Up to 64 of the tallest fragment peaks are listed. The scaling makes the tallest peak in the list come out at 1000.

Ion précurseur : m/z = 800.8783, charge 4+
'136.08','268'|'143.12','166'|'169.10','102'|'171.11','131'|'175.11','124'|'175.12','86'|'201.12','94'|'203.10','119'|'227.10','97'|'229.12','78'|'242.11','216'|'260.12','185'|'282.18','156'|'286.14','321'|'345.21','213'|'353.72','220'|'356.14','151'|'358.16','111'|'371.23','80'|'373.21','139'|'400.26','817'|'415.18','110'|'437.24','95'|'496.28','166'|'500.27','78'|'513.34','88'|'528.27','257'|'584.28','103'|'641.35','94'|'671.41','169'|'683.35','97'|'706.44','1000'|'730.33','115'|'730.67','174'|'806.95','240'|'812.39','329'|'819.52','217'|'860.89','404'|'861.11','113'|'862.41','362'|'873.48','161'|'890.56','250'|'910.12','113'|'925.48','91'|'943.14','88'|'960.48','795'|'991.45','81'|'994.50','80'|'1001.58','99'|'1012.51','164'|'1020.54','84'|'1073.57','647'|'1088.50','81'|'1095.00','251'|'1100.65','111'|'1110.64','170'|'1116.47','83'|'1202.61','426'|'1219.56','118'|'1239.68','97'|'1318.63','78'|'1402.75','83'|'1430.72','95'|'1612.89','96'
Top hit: HGFELVELSPEELPEEDDDFPESTGVKR - 90%
Modified residues: none
Formula: C140H210N34O52
Calculated monoisotopic mass: 3199.4833 Da
Precursor mass error: +0.2 ppm
Intensity explained: 18%
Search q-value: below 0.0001
From protein: Alpha- and gamma-adaptin-binding protein p34 (AAGAB, Q6PD74)
Taxon: Homo sapiens
Ion assignments: y1 175.12, y8 2+ 437.24, b5 584.28, b6 683.35, y19 3+ 730.33, y19 3+ isotope 730.67, b7 812.39, y15 2+ 860.89, y8 873.48, b8 925.48, b9-H2O 994.50, b9 1012.51, y9 1020.54, y19 2+ 1095.00

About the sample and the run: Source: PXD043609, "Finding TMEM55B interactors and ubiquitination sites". Biological source: Homo sapiens. Peptides were generated by digestion with trypsin. Spectra were recorded on Orbitrap Fusion Lumos using HCD fragmentation.